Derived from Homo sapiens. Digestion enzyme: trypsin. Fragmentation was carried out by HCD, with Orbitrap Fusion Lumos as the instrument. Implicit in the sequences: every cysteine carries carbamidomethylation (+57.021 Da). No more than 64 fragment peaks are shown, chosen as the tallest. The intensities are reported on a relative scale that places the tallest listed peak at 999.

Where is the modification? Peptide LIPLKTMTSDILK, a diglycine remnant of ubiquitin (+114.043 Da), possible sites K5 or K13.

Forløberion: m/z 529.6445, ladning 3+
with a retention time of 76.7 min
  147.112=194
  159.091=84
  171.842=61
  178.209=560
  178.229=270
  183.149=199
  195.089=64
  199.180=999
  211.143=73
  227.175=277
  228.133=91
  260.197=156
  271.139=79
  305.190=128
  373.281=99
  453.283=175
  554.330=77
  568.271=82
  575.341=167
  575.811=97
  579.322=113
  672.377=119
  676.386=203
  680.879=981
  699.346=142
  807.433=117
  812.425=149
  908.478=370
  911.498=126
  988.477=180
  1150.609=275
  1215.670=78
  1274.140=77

K5 is the site: LIPLK(gg)TMTSDILK. Compatible with y1 at 147.112, y6 at 676.386 and y8 at 908.478: K5. Not compatible: K13.

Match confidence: 99%
Assigned peaks: 147.112 [y1] | 183.149 [int IP-CO] | 199.180 [a2] | 211.143 [int IP] | 227.175 [b2] | 260.197 [y2] | 373.281 [y3] | 453.283 [int PLK(gg)] | 554.330 [int PLK(gg)T] | 575.341 [y5] | 575.811 [y9 2+] | 676.386 [y6] | 680.879 [y11 2+] | 807.433 [y7] | 908.478 [y8] | 1150.609 [y9]